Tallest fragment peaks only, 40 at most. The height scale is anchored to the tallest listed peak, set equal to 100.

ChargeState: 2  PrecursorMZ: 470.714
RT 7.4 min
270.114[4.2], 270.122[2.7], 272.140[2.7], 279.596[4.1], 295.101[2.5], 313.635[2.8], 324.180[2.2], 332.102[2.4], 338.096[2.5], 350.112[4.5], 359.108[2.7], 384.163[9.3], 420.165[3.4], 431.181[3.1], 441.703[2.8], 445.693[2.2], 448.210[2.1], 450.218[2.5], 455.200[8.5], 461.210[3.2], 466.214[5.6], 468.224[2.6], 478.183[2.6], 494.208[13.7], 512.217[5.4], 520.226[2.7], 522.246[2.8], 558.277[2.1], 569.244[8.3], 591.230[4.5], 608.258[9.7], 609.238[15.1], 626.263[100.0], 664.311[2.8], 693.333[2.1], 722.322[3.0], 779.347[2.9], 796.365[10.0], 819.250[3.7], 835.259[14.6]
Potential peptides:
1. GSGIGNANHN - 0.99
Theoretical neutral mass: 939.4159 Da
Matched intensity: 58%
Bonds covered: 6 of 9
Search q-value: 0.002
Neutral mass: 939.413 Da
Termini: one end was not made by the enzyme
Residues whose order the peaks leave open: G1-S2, G3-I4, H9-N10
Peak labels:
270.114[4.2] "?", 270.122[2.7] "y2", 272.140[2.7] "?", 279.596[4.1] "?", 295.101[2.5] "?", 313.635[2.8] "y6^2", 324.180[2.2] "?", 332.102[2.4] "?", 338.096[2.5] "?", 350.112[4.5] "?", 359.108[2.7] "?", 384.163[9.3] "y3", 420.165[3.4] "?", 431.181[3.1] "?", 441.703[2.8] "?", 445.693[2.2] "?", 448.210[2.1] "?", 450.218[2.5] "?", 455.200[8.5] "y4", 461.210[3.2] "?", 466.214[5.6] "?", 468.224[2.6] "b6-18", 478.183[2.6] "?", 494.208[13.7] "?", 512.217[5.4] "?", 520.226[2.7] "?", 522.246[2.8] "?", 558.277[2.1] "?", 569.244[8.3] "y5", 591.230[4.5] "?", 608.258[9.7] "?", 609.238[15.1] "y6-17", 626.263[100.0] "y6", 664.311[2.8] "?", 693.333[2.1] "?", 722.322[3.0] "y7-17", 779.347[2.9] "y8-17", 796.365[10.0] "y8", 819.250[3.7] "?", 835.259[14.6] "?"

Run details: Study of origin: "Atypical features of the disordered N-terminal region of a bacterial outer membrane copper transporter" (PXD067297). The origin of the sample is Caulobacter vibrioides NA1000. Sample conditions: strain: NA1000; medium: PYE. The peptides come from proteins digested with trypsin. Measured on timsTOF Pro.